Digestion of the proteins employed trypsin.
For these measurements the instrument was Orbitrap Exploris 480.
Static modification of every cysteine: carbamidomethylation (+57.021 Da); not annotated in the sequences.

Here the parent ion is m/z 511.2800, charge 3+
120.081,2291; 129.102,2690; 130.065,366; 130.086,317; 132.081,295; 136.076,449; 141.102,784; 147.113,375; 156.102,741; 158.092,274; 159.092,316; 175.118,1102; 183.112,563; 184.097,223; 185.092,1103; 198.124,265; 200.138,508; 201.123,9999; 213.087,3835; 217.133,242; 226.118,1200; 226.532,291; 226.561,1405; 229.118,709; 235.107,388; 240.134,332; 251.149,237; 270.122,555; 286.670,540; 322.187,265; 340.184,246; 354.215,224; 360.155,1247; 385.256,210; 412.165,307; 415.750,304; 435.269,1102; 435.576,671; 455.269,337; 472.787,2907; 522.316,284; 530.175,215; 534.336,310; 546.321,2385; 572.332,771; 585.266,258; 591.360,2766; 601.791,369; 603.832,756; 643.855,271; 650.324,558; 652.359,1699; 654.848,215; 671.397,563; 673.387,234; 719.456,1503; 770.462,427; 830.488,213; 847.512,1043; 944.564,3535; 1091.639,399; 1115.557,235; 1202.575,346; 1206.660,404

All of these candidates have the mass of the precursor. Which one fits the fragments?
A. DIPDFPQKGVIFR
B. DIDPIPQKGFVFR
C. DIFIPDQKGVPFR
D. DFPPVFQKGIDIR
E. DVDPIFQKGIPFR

Option: A; peptide: DIPDFPQKGVIFR. Matches among the b and y ions: 15 for A, 6 for B, 4 for C, 2 for D and 2 for E.

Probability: 99%
Ion assignments: 120.081 = F immonium | 158.092 = y1-NH3 | 175.118 = y1 | 185.092 = int PD-CO | 198.124 = int PQ-CO | 201.123 = a2 | 213.087 = int PD | 226.118 = int PQ | 229.118 = b2 | 322.187 = y2 | 354.215 = int PQK | 360.155 = int PDF | 415.750 = y7-NH3++ | 435.269 = y3 | 472.787 = y8++ | 534.336 = y4 | 546.321 = y9++ | 585.266 = int PDFPQ | 591.360 = y5 | 603.832 = y10++ | 652.359 = y11++ | 719.456 = y6 | 830.488 = y7-NH3 | 847.512 = y7 | 944.564 = y8 | 1091.639 = y9 | 1206.660 = y10